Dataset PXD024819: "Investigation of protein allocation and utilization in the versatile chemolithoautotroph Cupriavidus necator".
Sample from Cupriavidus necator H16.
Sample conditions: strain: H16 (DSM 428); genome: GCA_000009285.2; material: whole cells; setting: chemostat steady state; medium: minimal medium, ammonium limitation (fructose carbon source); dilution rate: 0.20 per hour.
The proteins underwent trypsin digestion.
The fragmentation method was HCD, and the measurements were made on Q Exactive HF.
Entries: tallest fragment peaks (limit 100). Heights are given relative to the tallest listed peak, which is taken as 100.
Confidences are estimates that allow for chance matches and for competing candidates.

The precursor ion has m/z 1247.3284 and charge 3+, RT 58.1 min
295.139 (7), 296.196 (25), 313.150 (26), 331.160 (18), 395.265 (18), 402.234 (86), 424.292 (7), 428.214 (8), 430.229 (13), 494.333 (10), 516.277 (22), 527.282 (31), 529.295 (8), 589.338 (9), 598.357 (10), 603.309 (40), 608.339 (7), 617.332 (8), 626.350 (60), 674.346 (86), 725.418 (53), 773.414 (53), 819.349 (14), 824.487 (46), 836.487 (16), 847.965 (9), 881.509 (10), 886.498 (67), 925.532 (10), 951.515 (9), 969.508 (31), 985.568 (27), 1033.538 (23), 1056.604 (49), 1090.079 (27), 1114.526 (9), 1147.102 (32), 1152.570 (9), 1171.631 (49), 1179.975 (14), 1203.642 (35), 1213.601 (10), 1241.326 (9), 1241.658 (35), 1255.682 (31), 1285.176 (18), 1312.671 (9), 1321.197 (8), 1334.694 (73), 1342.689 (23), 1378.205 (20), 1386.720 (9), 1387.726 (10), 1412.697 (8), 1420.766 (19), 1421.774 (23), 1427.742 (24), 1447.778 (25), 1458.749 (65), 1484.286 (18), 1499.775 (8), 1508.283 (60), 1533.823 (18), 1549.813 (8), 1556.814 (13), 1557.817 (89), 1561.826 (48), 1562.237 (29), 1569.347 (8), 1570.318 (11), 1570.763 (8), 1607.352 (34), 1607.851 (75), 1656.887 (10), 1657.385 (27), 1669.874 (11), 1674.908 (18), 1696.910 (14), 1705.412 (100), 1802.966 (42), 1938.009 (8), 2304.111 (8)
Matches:
* SDKPVVVVGSMRPGTALGADGALNLYDAVLVASNPASK: very strong
PTMs: none
Formula: C163H271N45O53S
Matched intensity: 88%
Cleavages seen: 26 of 37
From protein: Asparaginase (ansA, Q0KAG0)
Taxon: Cupriavidus necator
Measured neutral mass: 3738.963 Da
Stretches of unproven order: S1-D2, P13-L17, G18-D20, G21-A22, P35-K38
Matched peaks: {"y35++": 1705.412, "y32++": 1557.817, "y7+": 674.346, "y4+": 402.234, "y33++ iso1": 1607.851, "y13+": 1334.694, "y9+": 886.498, "y30++": 1458.749, "y31++": 1508.283, "b6+": 626.350, "b7+": 725.418, "y8+": 773.414, "y11+": 1056.604, "y12+": 1171.631, "y15+": 1561.826, "b8+": 824.487, "y18+": 1802.966, "y6+": 603.309, "b25++": 1203.642, "precursor-NH3+++": 1241.658, "y33++": 1607.352, "b24++": 1147.102, "b12+": 1255.682, "b5+": 527.282, "b20++": 969.508, "b23++": 1090.079, "y34++ iso1": 1657.385, "y10+": 985.568, "b3-H2O+": 313.150, "y14+": 1447.778, "internal PVV": 296.196, "b29++": 1427.742, "b22++": 1033.538, "b27++": 1342.689, "y5+": 516.277, "b28++": 1378.205, "b3+": 331.160, "b30++": 1484.286, "y16+": 1674.908, "b31++": 1533.823, "internal PVVV": 395.265, "b26++": 1285.176, "y35-NH3++": 1696.910, "y36+++": 1179.975, "b34++": 1669.874, "a6+": 598.357, "y34++": 1656.887, "internal PVVVV": 494.333, "b9+": 881.509, "b17++": 847.965, "precursor-H2O+++": 1241.326, "b10-NH3+": 951.515, "y28++": 1386.720, "b4+": 428.214, "b32++": 1569.347, "y27++": 1321.197, "b20+": 1938.009, "y31-NH3++": 1499.775, "b6-H2O+": 608.339, "internal KPVV": 424.292}